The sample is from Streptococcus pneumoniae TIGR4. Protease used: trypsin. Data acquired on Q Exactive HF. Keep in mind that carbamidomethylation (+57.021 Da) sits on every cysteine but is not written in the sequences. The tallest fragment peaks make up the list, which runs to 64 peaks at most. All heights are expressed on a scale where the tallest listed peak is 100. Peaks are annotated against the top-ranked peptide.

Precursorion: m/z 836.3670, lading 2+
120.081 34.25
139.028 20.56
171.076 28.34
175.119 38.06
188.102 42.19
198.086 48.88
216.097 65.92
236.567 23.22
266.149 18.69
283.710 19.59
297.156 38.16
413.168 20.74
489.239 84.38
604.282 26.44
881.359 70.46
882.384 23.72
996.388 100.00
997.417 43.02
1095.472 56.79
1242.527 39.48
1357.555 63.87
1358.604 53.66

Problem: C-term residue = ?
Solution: Arginine, written R.

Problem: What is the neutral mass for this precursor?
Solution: 1670.719 Da [(m/z − 1.00728) × 2].

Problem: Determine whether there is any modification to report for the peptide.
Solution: Negative.

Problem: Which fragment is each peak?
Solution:
  120.081 F immonium
  175.119 y1
  188.102 a2
  198.086 b2-18
  216.097 b2
  297.156 b3-18
  413.168 b4-17
  489.239 y4
  881.359 y7
  996.388 y8
  1095.472 y9
  1242.527 y10
  1357.555 y11

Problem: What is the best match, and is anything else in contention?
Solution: NTVDFVDNYDANER (99%)